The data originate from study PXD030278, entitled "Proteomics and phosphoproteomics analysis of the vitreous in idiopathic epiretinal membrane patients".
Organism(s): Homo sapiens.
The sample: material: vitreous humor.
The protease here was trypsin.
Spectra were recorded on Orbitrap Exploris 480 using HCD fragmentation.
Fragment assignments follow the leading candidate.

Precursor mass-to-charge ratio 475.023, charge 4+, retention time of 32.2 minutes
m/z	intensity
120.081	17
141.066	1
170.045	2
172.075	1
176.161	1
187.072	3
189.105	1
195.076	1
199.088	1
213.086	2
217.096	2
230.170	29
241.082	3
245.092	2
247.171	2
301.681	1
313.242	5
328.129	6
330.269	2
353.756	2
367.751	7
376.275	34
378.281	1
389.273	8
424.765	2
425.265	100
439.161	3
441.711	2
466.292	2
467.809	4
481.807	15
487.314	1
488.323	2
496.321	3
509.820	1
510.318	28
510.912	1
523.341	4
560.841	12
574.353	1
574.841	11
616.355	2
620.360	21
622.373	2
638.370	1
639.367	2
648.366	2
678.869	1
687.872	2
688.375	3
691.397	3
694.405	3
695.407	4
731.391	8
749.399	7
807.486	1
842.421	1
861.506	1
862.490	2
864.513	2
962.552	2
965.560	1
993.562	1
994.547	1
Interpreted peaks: 376.275 (y1); 523.341 (y2); 620.360 (y3); 749.399 (y4); 367.751 (b2^2); 425.265 (b3^2); 481.807 (b4^2); 510.318 (b5^2); 574.841 (b6^2); 639.367 (b7^2); 687.872 (b8^2); 731.391 (y4-18); 678.869 (b8-18^2); 187.072 (GE internal); 217.096 (N(-17.03)F-28 internal); 245.092 (N(-17.03)F internal); 120.081 (imm(F)); 230.170 (whole tag); 688.375 (b8^2 isotope)
Rank 1: (+229.16)-FK(+229.16)DLGEEN(-17.03)FK(+229.16)
Posterior probability: 0.90
Modified residues: a TMT 6/10/11-plex tag on the N-terminus, a TMT 6/10/11-plex tag on K2, ammonia loss on N8 and a TMT 6/10/11-plex tag on K10
Elemental formula: C80[13C]12H140N15[15N]3O24
Backbone bonds with an ion: 8 of 9
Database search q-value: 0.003
Protein match: Albumin (ALB, P02768)
Species: Homo sapiens
Neutral mass: 1896.063 Da